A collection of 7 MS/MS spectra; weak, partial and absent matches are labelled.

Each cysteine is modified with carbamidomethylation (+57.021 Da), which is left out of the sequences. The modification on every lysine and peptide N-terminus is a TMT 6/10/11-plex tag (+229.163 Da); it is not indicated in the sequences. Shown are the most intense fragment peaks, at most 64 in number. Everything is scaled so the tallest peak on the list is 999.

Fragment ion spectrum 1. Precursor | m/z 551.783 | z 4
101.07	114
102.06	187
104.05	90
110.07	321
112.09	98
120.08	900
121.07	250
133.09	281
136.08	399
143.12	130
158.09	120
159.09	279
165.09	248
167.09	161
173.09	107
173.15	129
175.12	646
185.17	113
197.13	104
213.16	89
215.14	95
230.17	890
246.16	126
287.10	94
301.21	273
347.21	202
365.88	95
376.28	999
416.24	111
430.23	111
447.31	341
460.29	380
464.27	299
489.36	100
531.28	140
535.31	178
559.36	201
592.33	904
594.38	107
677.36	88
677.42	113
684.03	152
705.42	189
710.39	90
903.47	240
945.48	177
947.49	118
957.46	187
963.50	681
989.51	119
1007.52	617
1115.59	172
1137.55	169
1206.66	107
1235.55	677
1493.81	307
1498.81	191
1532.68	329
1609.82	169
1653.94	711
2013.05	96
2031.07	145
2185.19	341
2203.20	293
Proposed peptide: AYAGIVDYDPAELVITAR with a calcium ion in place of two protons (+37.947 Da); the site is not settled (fairly confident, 90%)
Interpreted peaks: [(102.06, "imm E"), (112.09, "imm R-17"), (136.08, "imm Y"), (158.09, "y1-17"), (175.12, "y1"), (230.17, "cleaved tag"), (246.16, "y2"), (301.21, "b1"), (347.21, "y3"), (460.29, "y4"), (464.27, "b2"), (535.31, "b3"), (559.36, "y5"), (592.33, "b4"), (677.42, "a5"), (705.42, "b5"), (957.46, "b7"), (1235.55, "b9"), (1532.68, "b12")]

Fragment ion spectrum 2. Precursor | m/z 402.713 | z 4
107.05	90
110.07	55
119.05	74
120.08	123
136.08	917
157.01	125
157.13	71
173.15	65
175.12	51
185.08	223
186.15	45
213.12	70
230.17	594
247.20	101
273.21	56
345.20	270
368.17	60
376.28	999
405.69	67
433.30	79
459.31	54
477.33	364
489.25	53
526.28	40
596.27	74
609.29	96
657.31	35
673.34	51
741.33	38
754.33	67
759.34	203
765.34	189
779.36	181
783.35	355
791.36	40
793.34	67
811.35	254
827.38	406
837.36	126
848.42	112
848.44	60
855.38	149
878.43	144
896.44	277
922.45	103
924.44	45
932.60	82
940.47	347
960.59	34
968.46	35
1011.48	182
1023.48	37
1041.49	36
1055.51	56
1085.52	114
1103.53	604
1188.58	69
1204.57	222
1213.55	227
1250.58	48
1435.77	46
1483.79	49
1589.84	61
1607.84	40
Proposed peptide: no confident match

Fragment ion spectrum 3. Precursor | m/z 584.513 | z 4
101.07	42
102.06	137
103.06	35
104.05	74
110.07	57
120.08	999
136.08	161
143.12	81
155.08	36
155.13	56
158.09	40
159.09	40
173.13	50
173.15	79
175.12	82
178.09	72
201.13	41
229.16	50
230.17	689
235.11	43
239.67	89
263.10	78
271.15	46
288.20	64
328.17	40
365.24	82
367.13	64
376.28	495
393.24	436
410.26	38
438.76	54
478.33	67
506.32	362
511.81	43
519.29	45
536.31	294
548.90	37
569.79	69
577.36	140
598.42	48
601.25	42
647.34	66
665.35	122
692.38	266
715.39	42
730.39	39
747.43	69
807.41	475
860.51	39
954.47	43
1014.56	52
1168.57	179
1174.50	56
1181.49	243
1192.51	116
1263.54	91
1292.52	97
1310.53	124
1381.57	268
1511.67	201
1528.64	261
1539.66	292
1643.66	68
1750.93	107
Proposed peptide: YIADDFAEAFEMECK and a calcium ion in place of two protons (+37.947 Da), position not fixed by the fragments (fairly confident, 90%)
Interpreted peaks: [(102.06, "imm E"), (104.05, "imm M"), (120.08, "imm F"), (136.08, "imm Y"), (230.17, "cleaved tag"), (235.11, "DF-28 internal"), (263.10, "DF internal"), (365.24, "a1"), (376.28, "y1"), (393.24, "b1"), (478.33, "a2"), (506.32, "b2"), (519.29, "y2-17"), (536.31, "y2"), (577.36, "b3"), (647.34, "y3-18"), (665.35, "y3"), (692.38, "b4"), (807.41, "b5"), (954.47, "b6"), (1174.50, "b8-18"), (1192.51, "b8"), (1263.54, "b9"), (1292.52, "y8-18"), (1310.53, "y8"), (1381.57, "y9"), (1511.67, "a11"), (1528.64, "y10"), (1539.66, "b11"), (1643.66, "y11")]

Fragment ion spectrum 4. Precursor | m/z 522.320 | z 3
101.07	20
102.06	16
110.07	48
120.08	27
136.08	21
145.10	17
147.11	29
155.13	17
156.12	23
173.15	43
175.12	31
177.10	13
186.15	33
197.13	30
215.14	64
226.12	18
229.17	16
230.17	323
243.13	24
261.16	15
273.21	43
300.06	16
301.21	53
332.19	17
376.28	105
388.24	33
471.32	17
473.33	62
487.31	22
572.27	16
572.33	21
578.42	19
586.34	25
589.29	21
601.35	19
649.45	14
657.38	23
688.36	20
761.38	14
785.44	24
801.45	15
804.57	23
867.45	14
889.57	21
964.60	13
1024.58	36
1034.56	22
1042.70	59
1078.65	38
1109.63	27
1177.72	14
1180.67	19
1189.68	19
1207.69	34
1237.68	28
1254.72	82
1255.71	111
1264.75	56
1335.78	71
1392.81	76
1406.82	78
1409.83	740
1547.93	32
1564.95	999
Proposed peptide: ASVNCAKK (fairly confident, 90%)
Interpreted peaks: [(230.17, "cleaved tag"), (273.21, "a1"), (301.21, "b1"), (376.28, "y1"), (388.24, "b2"), (487.31, "b3"), (586.34, "b7-18^2"), (601.35, "b4"), (761.38, "b5"), (804.57, "y3"), (964.60, "y4"), (1078.65, "y5"), (1177.72, "y6"), (1189.68, "b7"), (1264.75, "y7"), (1564.95, "parent")]

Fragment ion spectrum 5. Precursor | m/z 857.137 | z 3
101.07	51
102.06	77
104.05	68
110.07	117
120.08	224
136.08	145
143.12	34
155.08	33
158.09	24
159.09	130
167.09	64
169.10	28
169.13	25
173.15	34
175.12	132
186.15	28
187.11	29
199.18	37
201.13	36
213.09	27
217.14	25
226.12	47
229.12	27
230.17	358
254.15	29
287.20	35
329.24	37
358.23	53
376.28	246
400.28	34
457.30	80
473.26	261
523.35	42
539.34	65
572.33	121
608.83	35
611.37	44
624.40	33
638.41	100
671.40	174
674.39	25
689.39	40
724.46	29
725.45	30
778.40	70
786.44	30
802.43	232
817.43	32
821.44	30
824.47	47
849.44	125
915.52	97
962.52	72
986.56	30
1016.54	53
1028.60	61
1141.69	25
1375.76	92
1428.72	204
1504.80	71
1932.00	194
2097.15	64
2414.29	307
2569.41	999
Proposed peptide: GADVVMILLPDEQIADVYK and a sodium ion in place of a proton (+21.982 Da), position not fixed by the fragments (fairly confident, 90%)
Interpreted peaks: [(101.07, "imm Q"), (104.05, "imm M"), (136.08, "imm Y"), (230.17, "cleaved tag"), (358.23, "b2"), (376.28, "y1"), (473.26, "b3"), (539.34, "y2"), (572.33, "b4"), (608.83, "y8^2"), (638.41, "y3"), (671.40, "b5"), (802.43, "b6"), (824.47, "y5"), (915.52, "b7"), (1028.60, "b8"), (1141.69, "b9"), (1428.72, "y10"), (1504.80, "b12"), (1932.00, "b16"), (2097.15, "y16"), (2569.41, "parent")]

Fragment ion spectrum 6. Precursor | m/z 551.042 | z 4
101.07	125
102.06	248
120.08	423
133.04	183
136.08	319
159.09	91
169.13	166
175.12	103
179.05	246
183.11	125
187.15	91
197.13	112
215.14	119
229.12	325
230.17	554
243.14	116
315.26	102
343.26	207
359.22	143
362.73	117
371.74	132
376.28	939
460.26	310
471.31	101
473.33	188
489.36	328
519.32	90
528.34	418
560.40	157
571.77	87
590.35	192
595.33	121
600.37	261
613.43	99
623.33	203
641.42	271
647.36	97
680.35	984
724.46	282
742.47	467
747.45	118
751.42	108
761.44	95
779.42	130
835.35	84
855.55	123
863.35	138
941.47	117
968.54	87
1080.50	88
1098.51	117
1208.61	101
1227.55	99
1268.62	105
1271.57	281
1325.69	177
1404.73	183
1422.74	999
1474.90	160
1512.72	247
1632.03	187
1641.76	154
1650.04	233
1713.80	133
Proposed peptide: ETYGVPVEEIQEAIK with a calcium ion in place of two protons (+37.947 Da); the site is not settled (fairly confident, 90%)
Interpreted peaks: [(101.07, "imm Q"), (102.06, "imm E"), (136.08, "imm Y"), (169.13, "VP-28 internal"), (197.13, "VP internal"), (215.14, "EI-28 internal"), (230.17, "cleaved tag"), (243.14, "EI internal"), (359.22, "b1"), (376.28, "y1"), (460.26, "b2"), (489.36, "y2"), (560.40, "y3"), (595.33, "a3"), (623.33, "b3"), (680.35, "b4"), (751.42, "a5"), (779.42, "b5"), (1208.61, "y8-18"), (1271.57, "b9"), (1325.69, "y9"), (1404.73, "y10-18"), (1422.74, "y10"), (1512.72, "b11"), (1641.76, "b12")]

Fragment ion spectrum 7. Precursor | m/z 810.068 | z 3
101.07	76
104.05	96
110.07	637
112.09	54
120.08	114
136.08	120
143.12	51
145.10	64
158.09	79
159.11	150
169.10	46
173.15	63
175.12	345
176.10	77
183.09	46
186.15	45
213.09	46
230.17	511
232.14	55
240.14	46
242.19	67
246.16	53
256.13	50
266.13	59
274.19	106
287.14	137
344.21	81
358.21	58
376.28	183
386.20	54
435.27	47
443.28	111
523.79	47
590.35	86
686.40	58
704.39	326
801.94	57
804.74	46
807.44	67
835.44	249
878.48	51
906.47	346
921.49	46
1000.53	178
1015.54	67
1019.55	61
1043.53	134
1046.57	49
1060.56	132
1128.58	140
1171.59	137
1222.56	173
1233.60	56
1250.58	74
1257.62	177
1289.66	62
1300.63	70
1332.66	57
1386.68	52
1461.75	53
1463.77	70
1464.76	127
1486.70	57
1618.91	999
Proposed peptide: NVFNMAHQEQGQQ[Deamidated]QQALAR (tentative, 55%); NVFNMAHQEQGQ[Deamidated]QQQALAR (doubtful, 30%)
Interpreted peaks for the first candidate: [(101.07, "imm Q"), (104.05, "imm M"), (110.07, "imm H"), (112.09, "imm R-17"), (120.08, "imm F"), (158.09, "y1-17"), (175.12, "y1"), (230.17, "cleaved tag"), (246.16, "y2"), (266.13, "HQ internal"), (344.21, "b1"), (443.28, "b2"), (590.35, "b3"), (686.40, "y6"), (704.39, "b4"), (807.44, "a5"), (835.44, "b5"), (878.48, "a6"), (906.47, "b6"), (1000.53, "y9"), (1015.54, "a7"), (1043.53, "b7"), (1128.58, "y10"), (1171.59, "b8"), (1257.62, "y11"), (1300.63, "b9")]

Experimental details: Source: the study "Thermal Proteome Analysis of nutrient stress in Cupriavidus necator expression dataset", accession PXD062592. Species: Cupriavidus necator H16. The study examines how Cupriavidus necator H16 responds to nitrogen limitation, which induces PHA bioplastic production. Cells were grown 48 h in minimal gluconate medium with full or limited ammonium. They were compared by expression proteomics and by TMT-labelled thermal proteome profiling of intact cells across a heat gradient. Protease used: trypsin. Run on Q Exactive. Fragments with a clear isotope pattern were recalculated as singly charged ions.